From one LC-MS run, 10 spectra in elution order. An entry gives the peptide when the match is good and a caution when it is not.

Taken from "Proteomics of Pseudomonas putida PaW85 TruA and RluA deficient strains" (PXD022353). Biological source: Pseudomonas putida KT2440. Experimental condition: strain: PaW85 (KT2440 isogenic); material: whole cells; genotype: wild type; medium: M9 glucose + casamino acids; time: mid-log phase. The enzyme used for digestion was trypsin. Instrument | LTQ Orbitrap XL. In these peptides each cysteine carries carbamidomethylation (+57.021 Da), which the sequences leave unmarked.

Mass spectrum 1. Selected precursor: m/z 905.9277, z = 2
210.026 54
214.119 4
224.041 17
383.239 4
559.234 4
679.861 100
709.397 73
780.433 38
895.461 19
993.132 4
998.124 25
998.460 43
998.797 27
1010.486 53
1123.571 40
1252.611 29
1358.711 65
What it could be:
* LSDNEELDDAPASAHVK | good
Precursor mass error: +1.5 ppm
Backbone bonds with an ion: 7 of 16
Annotated peaks: 383.239 y3, 709.397 y7, 780.433 y8, 895.461 y9, 1010.486 y10, 1123.571 y11, 1252.611 y12, 559.234 b5

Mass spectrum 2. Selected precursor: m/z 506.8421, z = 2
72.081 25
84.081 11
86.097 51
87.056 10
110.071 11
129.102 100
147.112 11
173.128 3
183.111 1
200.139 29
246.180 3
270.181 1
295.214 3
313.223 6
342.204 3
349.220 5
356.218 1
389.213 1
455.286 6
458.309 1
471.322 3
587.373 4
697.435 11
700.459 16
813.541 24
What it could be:
* AKIIEVLVK | firm
Precursor mass error: +0.4 ppm
Backbone bonds with an ion: 6 of 8
Annotated peaks: 147.112 y1, 246.180 y2, 587.373 y5, 700.459 y6, 813.541 y7, 471.322 y8++, 200.139 b2, 313.223 b3, 129.102 y1-H2O, 183.111 b2-NH3, 295.214 b3-H2O, 342.204 int. IEV, 356.218 int. IIE, 455.286 int. IIEV, 72.081 imm. V, 84.081 imm. K-NH3, 86.097 imm. L/I

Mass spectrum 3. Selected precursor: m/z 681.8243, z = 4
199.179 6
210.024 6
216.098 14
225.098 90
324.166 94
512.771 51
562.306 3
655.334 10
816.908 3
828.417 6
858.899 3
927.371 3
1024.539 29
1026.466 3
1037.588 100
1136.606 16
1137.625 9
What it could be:
* EQTWRDEVNEQGEVPVMEHAGKR | tentative
Annotated peaks: 828.417 y7, 1024.539 y9, 512.771 y9++, 562.306 y10++, 655.334 y12++, 1026.466 b8-H2O

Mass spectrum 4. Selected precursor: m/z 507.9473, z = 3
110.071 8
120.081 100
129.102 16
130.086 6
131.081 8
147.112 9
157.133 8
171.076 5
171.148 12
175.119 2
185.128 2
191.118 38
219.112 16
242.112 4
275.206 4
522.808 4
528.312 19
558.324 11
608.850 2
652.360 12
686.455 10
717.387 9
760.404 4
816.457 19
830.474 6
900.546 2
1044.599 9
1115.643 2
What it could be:
* FASTAGSDVAQVLKK | firm
Precursor mass error: +0.1 ppm
Backbone bonds with an ion: 8 of 14
Annotated peaks: 147.112 y1, 275.206 y2, 686.455 y6, 900.546 y8, 1044.599 y10, 522.808 y10++, 1115.643 y11, 558.324 y11++, 608.850 y12++, 652.360 y13++, 219.112 b2, 129.102 y1-H2O, 130.086 y1-NH3, 191.118 a2, 120.081 imm. F

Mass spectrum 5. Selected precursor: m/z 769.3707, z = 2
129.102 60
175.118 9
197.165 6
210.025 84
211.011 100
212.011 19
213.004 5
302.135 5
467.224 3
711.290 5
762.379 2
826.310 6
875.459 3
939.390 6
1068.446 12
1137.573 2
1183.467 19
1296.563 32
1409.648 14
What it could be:
* KLLDELDEDYER | firm
Precursor mass error: -2.5 ppm
Backbone bonds with an ion: 9 of 11
Annotated peaks: 175.118 y1, 467.224 y3, 711.290 y5, 826.310 y6, 939.390 y7, 1068.446 y8, 1183.467 y9, 1296.563 y10, 1409.648 y11

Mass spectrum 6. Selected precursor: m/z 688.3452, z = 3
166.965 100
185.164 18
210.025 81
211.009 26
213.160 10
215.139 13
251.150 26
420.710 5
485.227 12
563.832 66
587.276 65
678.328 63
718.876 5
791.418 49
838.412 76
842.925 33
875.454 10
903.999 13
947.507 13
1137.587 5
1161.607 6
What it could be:
* LHIHSHDEFGVLGNAFNR | good
Precursor mass error: +0.2 ppm
Backbone bonds with an ion: 7 of 17
Annotated peaks: 678.328 y6, 791.418 y7, 947.507 y9, 251.150 b2, 420.710 b7++, 485.227 b8++, 587.276 b10++

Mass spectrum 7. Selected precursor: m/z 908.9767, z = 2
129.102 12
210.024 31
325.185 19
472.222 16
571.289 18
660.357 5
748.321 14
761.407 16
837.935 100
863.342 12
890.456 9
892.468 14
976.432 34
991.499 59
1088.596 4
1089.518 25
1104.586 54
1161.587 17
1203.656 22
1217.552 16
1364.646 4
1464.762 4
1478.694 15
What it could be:
* AAPLNM(+15.99)VITETGAATAAAK | good
Precursor mass error: -0.7 ppm
Backbone bonds with an ion: 7 of 18
Annotated peaks: 660.357 y8, 761.407 y9, 890.456 y10, 991.499 y11, 1104.586 y12, 1203.656 y13, 837.935 y17++, 129.102 y1-H2O, 1464.762 b16-CH4SO, 325.185 int. PLN, 472.222 int. PLNM(+15.99), 571.289 int. PLNM(+15.99)V
Probably co-isolated: LVQNFQILDSDDQQR [z=2] - 748.321 y6, 863.342 y7, 976.432 y8, 1089.518 y9, 1364.646 y11

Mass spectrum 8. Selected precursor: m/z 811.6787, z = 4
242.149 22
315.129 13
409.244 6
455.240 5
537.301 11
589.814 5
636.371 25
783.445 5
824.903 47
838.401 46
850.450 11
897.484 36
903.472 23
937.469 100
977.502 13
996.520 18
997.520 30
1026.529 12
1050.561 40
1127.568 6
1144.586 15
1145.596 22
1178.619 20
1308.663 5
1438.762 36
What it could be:
* LSTNHGDIVLQLDAEKAPLTTENFVQYVK | good
Precursor mass error: +1.0 ppm
Backbone bonds with an ion: 12 of 28
Annotated peaks: 409.244 y3, 537.301 y4, 636.371 y5, 783.445 y6, 897.484 y7, 1026.529 y8, 1127.568 y9, 1438.762 y12, 838.401 b8, 937.469 b9, 1050.561 b10, 1178.619 b11, 589.814 b11++, 903.472 b17++, 1145.596 y20-NH3++, 242.149 int. LQ

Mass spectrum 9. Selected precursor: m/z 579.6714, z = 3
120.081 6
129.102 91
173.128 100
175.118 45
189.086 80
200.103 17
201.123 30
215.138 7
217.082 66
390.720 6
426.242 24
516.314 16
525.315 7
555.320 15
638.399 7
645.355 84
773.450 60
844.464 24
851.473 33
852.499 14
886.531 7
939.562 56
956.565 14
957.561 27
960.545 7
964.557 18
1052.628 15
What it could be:
* GLRDLPQALKEVLER | firm
Precursor mass error: -1.2 ppm
Backbone bonds with an ion: 7 of 14
Annotated peaks: 175.118 y1, 516.314 y4, 645.355 y5, 773.450 y6, 886.531 y7, 957.561 y8, 555.320 b5, 390.720 b7++, 851.473 b8, 426.242 b8++, 964.557 b9, 939.562 y8-H2O, 200.103 int. QA

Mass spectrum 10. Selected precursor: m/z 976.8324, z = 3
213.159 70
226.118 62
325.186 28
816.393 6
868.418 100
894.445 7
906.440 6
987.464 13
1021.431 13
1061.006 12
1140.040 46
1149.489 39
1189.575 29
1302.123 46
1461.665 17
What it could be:
* VILPQVGTFADGVAVAQIGAHCFELCR | good
Precursor mass error: -1.1 ppm
Backbone bonds with an ion: 11 of 26
Annotated peaks: 1021.431 y7, 1149.489 y9, 1461.665 y12, 816.393 y14++, 894.445 y16++, 987.464 y18++, 1061.006 y19++, 1140.040 y21++, 1189.575 y22++, 1302.123 y24++, 868.418 y24+++, 213.159 b2, 226.118 int. PQ, 325.186 int. PQV